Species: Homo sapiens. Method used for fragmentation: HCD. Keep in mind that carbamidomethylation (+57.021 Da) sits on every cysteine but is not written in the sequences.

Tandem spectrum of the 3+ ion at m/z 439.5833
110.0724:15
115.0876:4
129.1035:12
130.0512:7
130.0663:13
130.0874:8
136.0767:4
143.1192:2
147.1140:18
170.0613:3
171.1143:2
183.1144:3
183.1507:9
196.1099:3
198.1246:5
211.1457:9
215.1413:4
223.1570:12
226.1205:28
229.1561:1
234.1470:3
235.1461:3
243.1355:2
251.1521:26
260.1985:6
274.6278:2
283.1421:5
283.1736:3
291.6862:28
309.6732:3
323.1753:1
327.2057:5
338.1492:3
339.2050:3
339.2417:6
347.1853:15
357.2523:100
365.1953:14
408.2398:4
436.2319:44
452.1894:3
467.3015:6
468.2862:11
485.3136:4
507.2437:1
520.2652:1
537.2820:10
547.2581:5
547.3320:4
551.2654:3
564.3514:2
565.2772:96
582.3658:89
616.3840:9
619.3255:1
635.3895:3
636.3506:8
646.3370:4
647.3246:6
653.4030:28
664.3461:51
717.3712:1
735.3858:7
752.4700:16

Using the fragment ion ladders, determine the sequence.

The precursor ion (m/z 439.5833, charge 3+) has a neutral mass of 1315.728 Da.

For the y series, read from the C-terminus and start from water plus a proton (19.018):
y1 147.1140: +128.0962 = K
y2 260.1985: +113.0845 = L/I
y3 357.2523: +97.0538 = P
y4 485.3136: +128.0613 = Q
y5 582.3658: +97.0522 = P
y6 653.4030: +71.0372 = A
y7 752.4700: +99.0670 = V
What is left from the last y ion to MH+: 564.27 = an open gap

The b ladder begins at 1.007 (a proton) and is read from the N-terminus:
b2 251.1521: +250.1448 = a gap that fits H + L/I (order open)
b3 365.1953: +114.0432 = N
b4 436.2319: +71.0366 = A
b5 565.2772: +129.0453 = E
b6 664.3461: +99.0689 = V
b7 735.3858: +71.0397 = A

Combined: <250.1448>NAEVAPQPLK. These steps give only the mass of each gap. L stands for leucine or isoleucine, which have the same mass.

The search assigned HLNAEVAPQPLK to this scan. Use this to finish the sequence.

- HL: calculated 250.143, observed 250.1448
The whole peptide comes to 1315.725 Da, against 1315.728 measured.

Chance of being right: 99%
Fragment assignments:
mz,ion
110.0724,H immonium
129.1035,y1-H2O
130.0874,y1-NH3
143.1192,int(VA-CO)
147.1140,y1
171.1143,int(VA)
183.1507,int(PL-CO)
198.1246,int(PQ-CO)
211.1457,int(PL)
223.1570,a2
226.1205,int(PQ)
251.1521,b2
260.1985,y2
274.6278,b5-NH3++
283.1421,b5++
283.1736,y5-NH3++
291.6862,y5++
323.1753,int(PQP)
327.2057,y6++
339.2050,int(QPL)
339.2417,y3-H2O
347.1853,b3-H2O
357.2523,y3
365.1953,b3
408.2398,a4
436.2319,b4
467.3015,y4-H2O
468.2862,y4-NH3
485.3136,y4
537.2820,a5
565.2772,b5
582.3658,y5
636.3506,a6
646.3370,b6-H2O
647.3246,b6-NH3
653.4030,y6
664.3461,b6
717.3712,b7-H2O
735.3858,b7
752.4700,y7